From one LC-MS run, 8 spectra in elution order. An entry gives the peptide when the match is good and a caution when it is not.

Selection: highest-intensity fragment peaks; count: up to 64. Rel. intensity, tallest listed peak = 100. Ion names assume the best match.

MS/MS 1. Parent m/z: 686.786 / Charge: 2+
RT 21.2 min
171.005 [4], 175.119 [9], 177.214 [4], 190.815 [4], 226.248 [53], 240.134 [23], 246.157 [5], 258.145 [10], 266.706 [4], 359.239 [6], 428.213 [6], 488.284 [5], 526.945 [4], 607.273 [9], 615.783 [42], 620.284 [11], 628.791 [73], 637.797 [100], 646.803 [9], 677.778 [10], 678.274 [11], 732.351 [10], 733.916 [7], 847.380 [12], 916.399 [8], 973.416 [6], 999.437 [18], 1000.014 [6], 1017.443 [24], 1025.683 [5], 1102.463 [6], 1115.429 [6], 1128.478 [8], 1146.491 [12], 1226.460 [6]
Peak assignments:
y1 +R: 175.119
y2 +A: 246.157
y3 +L: 359.239
y4 +E: 488.284
y6 +DE: 732.351
y7 +D: 847.380
y9 +TS(+79.97): 1115.429
b2 +KE: 258.145
y8-98: 916.399
y9-98: 1017.443
y10-98: 1146.491
y10-18: 1226.460
b2-18: 240.134
b4-98: 428.213
prec-98^2+: 637.797
prec-18^2+: 677.778
prec-17^2+: 678.274
Proposed peptides:
- KETS(+79.97)DDEELAR [high, 98%]
Calculated monoisotopic mass: 1371.5555 Da
Share of listed intensity explained: 49%
Observed mass: 1371.557 Da

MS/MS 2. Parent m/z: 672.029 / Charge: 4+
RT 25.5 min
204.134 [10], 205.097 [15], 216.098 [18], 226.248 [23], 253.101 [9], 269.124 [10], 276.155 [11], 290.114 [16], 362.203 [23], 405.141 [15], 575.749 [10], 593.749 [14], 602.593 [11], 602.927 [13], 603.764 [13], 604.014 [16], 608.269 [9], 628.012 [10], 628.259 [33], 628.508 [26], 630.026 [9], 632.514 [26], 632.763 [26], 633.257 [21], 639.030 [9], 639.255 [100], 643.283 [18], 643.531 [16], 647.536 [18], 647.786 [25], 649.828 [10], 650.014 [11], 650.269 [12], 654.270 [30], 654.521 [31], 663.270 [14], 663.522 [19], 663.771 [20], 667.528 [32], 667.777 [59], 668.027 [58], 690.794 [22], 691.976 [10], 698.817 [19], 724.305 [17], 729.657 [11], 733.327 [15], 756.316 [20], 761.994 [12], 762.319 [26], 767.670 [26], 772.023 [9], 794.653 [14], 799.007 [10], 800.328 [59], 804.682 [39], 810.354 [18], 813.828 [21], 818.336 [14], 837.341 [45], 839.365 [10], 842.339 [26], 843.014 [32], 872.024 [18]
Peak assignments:
y2 +GK: 204.134
y4 +GT: 362.203
y10^2+: 593.749
y12^2+ +PL: 698.817
y15^3+ +NKS(+79.97): 602.593
y18^3+ +SYD: 724.305
y19^3+ +N: 762.319
y20^3+ +N: 800.328
y21^3+ +Q: 843.014
y21^4+: 632.514
y22^3+ +S: 872.024
y22^4+: 654.270
y12-98^2+: 649.828
y13-98^2+: 733.327
b3-18: 269.124
prec-98^4+: 647.536
prec-18^4+: 667.528
prec-17^4+: 667.777
internal GTG: 216.098
y15^3+ isotope: 602.927
y21^4+ isotope: 632.763
prec-98^4+ isotope: 647.786
y22^4+ isotope: 654.521
prec-17^4+ isotope: 668.027
Proposed peptides:
- ASQNNSYDNKS(+79.97)PLHKNS(+79.97)YDGTGK [fairly high, 85%]
- ASQNNSYDNKS(+79.97)PLHKNSY(+79.97)DGTGK [very low, 5%]
Positional isomers that this scan does not fully resolve.
Calculated monoisotopic mass: 2684.0905 Da
Share of listed intensity explained: 44%
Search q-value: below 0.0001
Observed mass: 2684.087 Da

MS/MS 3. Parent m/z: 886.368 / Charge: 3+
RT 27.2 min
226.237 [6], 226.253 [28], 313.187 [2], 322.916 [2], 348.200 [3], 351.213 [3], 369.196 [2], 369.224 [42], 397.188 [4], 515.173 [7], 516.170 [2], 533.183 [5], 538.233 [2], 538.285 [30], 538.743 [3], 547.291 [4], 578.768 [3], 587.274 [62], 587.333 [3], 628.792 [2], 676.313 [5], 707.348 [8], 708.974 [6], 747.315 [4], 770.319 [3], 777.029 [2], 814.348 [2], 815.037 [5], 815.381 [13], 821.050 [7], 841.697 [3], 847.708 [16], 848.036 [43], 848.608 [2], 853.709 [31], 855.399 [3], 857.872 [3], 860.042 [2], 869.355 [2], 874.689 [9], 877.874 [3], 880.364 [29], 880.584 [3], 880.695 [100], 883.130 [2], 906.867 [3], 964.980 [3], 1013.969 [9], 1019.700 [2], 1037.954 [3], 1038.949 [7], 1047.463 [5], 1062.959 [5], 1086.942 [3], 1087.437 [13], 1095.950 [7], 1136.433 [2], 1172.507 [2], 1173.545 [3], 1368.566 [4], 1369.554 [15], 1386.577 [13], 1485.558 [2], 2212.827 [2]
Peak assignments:
y3 +PPR: 369.224
y6^2+ +SRT(+79.97): 397.188
y9^2+ +PGE: 538.743
y10 +P: 1173.545
y10^2+: 587.274
y13^2+ +GQT(+79.97): 770.319
y16^2+ +GSE: 906.867
y19^2+ +PSK: 1062.959
b5: 533.183
y3-18: 351.213
y6-98^2+: 348.200
y10-98^2+: 538.285
y11-98^2+: 628.792
y15-18^2+: 869.355
y16-98^2+: 857.872
y19-98^2+: 1013.969
y22-98^2+: 1172.507
b5-18: 515.173
b14-98: 1386.577
b21-98^2+: 1095.950
b21-17^2+: 1136.433
prec-98^3+: 853.709
prec-18^3+: 880.364
prec-17^3+: 880.695
internal PSK: 313.187
Proposed peptides:
- QSSDDPSKGSEGQT(+79.97)PPGESRT(+79.97)PPR [medium, 75%]
- QSSDDPSKGSEGQT(+79.97)PPGES(+79.97)RTPPR [very low, 15%]
Positional isomers that this scan does not fully resolve.
Species: Arabidopsis thaliana
Observed mass: 2656.082 Da

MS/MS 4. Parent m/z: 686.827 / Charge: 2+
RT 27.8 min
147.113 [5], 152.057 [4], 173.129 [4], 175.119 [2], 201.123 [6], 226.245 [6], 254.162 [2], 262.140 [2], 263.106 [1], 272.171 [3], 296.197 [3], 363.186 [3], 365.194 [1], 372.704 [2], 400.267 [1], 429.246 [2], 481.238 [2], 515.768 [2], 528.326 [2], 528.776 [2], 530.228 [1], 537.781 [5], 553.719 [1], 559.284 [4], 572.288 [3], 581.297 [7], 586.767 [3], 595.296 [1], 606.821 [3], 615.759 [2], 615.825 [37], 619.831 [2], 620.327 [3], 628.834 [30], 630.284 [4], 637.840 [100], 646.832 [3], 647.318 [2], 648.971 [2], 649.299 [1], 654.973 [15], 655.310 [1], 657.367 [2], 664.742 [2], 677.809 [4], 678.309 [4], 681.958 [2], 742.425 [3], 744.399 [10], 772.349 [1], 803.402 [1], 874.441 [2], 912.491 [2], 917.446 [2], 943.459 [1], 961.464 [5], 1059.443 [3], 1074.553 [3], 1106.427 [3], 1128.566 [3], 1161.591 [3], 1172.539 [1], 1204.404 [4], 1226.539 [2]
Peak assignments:
y1 +K: 147.113
y2 +D: 262.140
y3 +T: 363.186
y9: 1059.443
y9^2+: 530.228
y10 +L: 1172.539
y10^2+: 586.767
y11^2+ +S: 630.284
b2 +IS: 201.123
b7: 742.425
b11: 1226.539
y7-98: 803.402
y8-98: 874.441
y9-98: 961.464
y9-98^2+: 481.238
y10-98: 1074.553
y10-98^2+: 537.781
y11-98: 1161.591
y11-98^2+: 581.297
b3-18: 296.197
b9-98: 912.491
b11-98: 1128.566
a2: 173.129
prec-98^2+: 637.840
prec-17^2+: 678.309
Proposed peptides:
- ISLSANRTS(+79.97)TDK [medium, 70%]
- ISLSANRT(+79.97)STDK [very low, 25%]
Positional isomers that this scan does not fully resolve.
Observed mass: 1371.639 Da

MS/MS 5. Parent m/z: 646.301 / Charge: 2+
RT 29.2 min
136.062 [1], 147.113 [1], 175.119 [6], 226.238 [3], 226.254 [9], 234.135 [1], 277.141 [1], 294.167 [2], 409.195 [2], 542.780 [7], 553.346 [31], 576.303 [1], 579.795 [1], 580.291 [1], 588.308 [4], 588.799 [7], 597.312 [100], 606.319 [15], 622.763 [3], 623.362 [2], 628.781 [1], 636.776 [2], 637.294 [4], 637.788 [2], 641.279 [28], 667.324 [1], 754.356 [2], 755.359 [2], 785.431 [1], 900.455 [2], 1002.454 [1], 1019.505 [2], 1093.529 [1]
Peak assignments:
y1 +R: 175.119
y5: 553.346
b2 +HR: 294.167
b3 +D: 409.195
y7-98: 785.431
y8-98: 900.455
b2-17: 277.141
b5-98: 641.279
b9-98: 1019.505
prec-98^2+: 597.312
prec-18^2+: 637.294
prec-17^2+: 637.788
Proposed peptides:
- HRDYS(+79.97)PPLAR [fairly high, 90%]
Calculated monoisotopic mass: 1290.5870 Da
Share of listed intensity explained: 72%
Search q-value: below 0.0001
Observed mass: 1290.587 Da

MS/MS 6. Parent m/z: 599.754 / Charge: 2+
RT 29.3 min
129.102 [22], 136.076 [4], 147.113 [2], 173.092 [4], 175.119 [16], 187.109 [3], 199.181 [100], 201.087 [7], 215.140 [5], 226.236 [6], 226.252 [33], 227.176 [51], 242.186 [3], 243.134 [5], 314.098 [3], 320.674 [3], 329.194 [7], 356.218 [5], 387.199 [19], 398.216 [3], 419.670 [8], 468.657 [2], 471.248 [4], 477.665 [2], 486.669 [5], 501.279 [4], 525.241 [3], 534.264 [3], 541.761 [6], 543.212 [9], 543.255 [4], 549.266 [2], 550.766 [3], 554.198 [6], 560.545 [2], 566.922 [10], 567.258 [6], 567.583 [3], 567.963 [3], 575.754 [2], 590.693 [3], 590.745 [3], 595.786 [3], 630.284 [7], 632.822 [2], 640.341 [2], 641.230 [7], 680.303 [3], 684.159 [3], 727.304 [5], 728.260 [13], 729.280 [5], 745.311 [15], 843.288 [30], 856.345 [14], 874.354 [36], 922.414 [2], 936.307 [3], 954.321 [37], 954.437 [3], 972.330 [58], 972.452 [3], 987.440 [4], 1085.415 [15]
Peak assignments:
y1 +R: 175.119
y3 +PD: 387.199
y4 +S(+79.97): 554.198
y5 +S: 641.230
y6 +S: 728.260
y7 +D: 843.288
y8 +E: 972.330
y8^2+: 486.669
y9 +L: 1085.415
y9^2+: 543.212
b2 +LL: 227.176
b3 +E: 356.218
b4 +D: 471.248
y5-98: 543.255
y6-98: 630.284
y7-98: 745.311
y8-98: 874.354
y8-18: 954.321
y8-18^2+: 477.665
y9-98: 987.440
a2: 199.181
prec-98^2+: 550.766
prec-18^2+: 590.745
internal LE-28: 215.140
internal LE: 243.134
Proposed peptides:
- LLEDSSS(+79.97)PDR [high, 98%]
Calculated monoisotopic mass: 1197.4915 Da
Share of listed intensity explained: 69%
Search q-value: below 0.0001
Observed mass: 1197.493 Da

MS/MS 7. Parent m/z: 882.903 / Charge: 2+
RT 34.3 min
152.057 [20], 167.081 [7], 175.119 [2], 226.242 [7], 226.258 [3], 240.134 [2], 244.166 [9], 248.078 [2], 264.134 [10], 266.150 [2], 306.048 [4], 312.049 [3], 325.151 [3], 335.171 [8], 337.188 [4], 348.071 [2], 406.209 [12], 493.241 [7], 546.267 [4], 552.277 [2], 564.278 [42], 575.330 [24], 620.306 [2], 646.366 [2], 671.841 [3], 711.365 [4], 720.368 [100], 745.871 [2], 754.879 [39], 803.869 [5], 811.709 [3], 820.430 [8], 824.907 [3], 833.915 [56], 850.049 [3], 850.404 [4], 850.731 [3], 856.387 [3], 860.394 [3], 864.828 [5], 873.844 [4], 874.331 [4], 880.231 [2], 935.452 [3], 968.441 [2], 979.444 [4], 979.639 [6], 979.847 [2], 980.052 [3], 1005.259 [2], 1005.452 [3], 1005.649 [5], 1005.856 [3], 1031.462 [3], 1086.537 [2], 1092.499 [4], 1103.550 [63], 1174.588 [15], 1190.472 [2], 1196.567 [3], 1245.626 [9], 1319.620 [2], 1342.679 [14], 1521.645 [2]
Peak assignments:
y2 +PK: 244.166
y5 +PPH: 575.330
y6 +A: 646.366
y8 +SS: 820.430
y9 +D: 935.452
y11 +PA: 1103.550
y11^2+: 552.277
y12 +A: 1174.588
y13 +A: 1245.626
y14 +P: 1342.679
y14^2+: 671.841
y15^2+ +P: 720.368
y16^2+ +S(+79.97): 803.869
b13: 1190.472
b16 +PPH: 1521.645
y15-18^2+: 711.365
y16-98^2+: 754.879
b4-98: 325.151
b6-98: 493.241
b7-98: 564.278
b13-98: 1092.499
prec-98^2+: 833.915
internal PAA: 240.134
internal PPA: 266.150
internal PPAA: 337.188
Proposed peptides:
- SAS(+79.97)PPAAPADSSAPPHPK [high, 98%]
Calculated monoisotopic mass: 1763.7880 Da
Share of listed intensity explained: 72%
Observed mass: 1763.791 Da

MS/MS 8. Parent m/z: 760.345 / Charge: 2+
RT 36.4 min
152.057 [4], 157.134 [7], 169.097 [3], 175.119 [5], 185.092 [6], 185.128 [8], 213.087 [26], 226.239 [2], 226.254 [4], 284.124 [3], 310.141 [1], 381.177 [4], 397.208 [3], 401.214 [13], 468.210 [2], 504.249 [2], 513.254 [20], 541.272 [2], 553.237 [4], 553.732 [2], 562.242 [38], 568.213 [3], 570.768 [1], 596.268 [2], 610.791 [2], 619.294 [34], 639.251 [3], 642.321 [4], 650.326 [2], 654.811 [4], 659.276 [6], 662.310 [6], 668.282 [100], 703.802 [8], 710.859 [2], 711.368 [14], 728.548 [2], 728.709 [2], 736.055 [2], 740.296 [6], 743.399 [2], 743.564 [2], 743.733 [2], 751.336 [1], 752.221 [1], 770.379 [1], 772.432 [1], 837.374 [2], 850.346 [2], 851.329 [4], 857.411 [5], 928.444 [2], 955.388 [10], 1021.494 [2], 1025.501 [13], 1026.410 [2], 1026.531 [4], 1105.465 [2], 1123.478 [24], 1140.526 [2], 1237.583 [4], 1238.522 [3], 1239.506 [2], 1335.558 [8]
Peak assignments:
y1 +R: 175.119
y3 +PE: 401.214
y4 +S(+79.97): 568.213
y5 +A: 639.251
y6 +T: 740.296
y8 +SQ: 955.388
y10 +PA: 1123.478
y10^2+: 562.242
y12 +PD: 1335.558
y12^2+: 668.282
y13^2+ +A: 703.802
b2 +LA: 185.128
b4 +PD: 397.208
y5-98: 541.272
y6-98: 642.321
y7-98: 770.379
y7-18: 850.346
y7-17: 851.329
y8-98: 857.411
y9-98: 928.444
y10-98: 1025.501
y10-18: 1105.465
y10-98^2+: 513.254
y10-18^2+: 553.237
y10-17^2+: 553.732
y11-98: 1140.526
y11-98^2+: 570.768
y12-98: 1237.583
y12-98^2+: 619.294
y12-18^2+: 659.276
y13-98^2+: 654.811
b11-98: 1021.494
a2: 157.134
prec-18^2+: 751.336
internal AP: 169.097
internal PD-28: 185.092
internal PD: 213.087
internal APD: 284.124
internal PDP: 310.141
internal APDP: 381.177
internal PDPAS: 468.210
internal PDPASQ: 596.268
Proposed peptides:
- LAPDPASQTAS(+79.97)PER [high, 99%]
Calculated monoisotopic mass: 1518.6716 Da
Share of listed intensity explained: 86%
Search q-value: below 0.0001
Observed mass: 1518.675 Da

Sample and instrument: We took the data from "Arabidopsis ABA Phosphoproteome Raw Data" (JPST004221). The biological material was derived from Arabidopsis thaliana. The study tracks how the Arabidopsis phosphoproteome responds to abscisic acid over time in shoots and roots. Two-week-old wild-type Col-0 seedlings were treated with 50 µM ABA for 0, 15, 30 and 90 min, with three independent biological replicates per condition. Conditions of this sample: strain: Col-0; genotype: wild type; material: shoot; treatment: abscisic acid (ABA); dose: 50 µM; time: 90 min; extract: phosphopeptide enrichment (HAMMOC). Enzymatic digestion was performed using trypsin. Instrument: Q Exactive; fragmentation: HCD.